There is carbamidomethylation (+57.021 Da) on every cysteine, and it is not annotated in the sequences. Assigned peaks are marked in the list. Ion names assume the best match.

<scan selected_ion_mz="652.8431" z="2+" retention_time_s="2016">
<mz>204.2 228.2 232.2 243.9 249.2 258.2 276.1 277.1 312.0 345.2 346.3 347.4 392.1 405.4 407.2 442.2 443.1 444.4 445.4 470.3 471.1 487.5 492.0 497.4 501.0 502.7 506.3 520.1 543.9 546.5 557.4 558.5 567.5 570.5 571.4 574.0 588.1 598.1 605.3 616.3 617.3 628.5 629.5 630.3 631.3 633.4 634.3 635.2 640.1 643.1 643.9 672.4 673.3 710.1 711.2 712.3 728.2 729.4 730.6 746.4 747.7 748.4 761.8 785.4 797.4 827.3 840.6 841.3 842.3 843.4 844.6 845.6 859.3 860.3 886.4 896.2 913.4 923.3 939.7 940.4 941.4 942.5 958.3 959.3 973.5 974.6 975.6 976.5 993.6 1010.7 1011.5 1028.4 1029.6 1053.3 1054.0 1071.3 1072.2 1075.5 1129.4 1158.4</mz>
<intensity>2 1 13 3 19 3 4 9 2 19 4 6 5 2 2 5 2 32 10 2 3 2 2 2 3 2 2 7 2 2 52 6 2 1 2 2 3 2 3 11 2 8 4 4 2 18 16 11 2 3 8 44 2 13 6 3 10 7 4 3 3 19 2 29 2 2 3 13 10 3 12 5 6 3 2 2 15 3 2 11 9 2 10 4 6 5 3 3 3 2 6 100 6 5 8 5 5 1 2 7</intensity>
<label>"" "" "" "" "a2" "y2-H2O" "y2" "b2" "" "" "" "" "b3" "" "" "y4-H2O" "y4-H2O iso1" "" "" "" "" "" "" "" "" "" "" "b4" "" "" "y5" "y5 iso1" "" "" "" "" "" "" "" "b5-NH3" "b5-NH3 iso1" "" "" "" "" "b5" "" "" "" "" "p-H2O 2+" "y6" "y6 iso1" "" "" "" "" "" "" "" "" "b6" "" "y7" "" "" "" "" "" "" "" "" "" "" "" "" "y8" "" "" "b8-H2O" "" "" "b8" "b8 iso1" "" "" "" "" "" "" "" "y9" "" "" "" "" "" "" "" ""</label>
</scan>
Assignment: YIDQLDPLAEK (99%)
PTMs: none
Chemical formula: C59H93N13O20
Theoretical neutral mass: 1303.6660 Da
Error: +4.3 ppm
Intensity explained: 50%
Backbone bonds with an ion: 7 of 10
Measured neutral mass: 1303.672 Da
Order not fixed by the main ion series: Y1-I2, P7-L8, E10-K11

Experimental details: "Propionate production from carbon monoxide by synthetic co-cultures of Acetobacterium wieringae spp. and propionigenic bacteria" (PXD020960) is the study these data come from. Organisms in this study: Acetobacterium wieringae and Anaerotignum neopropionicum DSM 3847. Sample conditions: strain: Acetobacterium wieringae strain JM + Anaerotignum neopropionicum DSM 3847; material: cell pellet; treatment: carbon monoxide with 20 mM acetate; medium: basal medium with 1 mM formate, 0.1 g/L yeast extract, 20 mM acetate, CO/N2/CO2 (50:30:20) headspace; time: day 15; extract: SDS lysate, in-gel trypsin digest; fraction: gel slice 3. The peptides result from digestion with trypsin. Spectra from LTQ Orbitrap, fragmentation method CID. Fragment masses are of low resolution, good to about 0.5 m/z.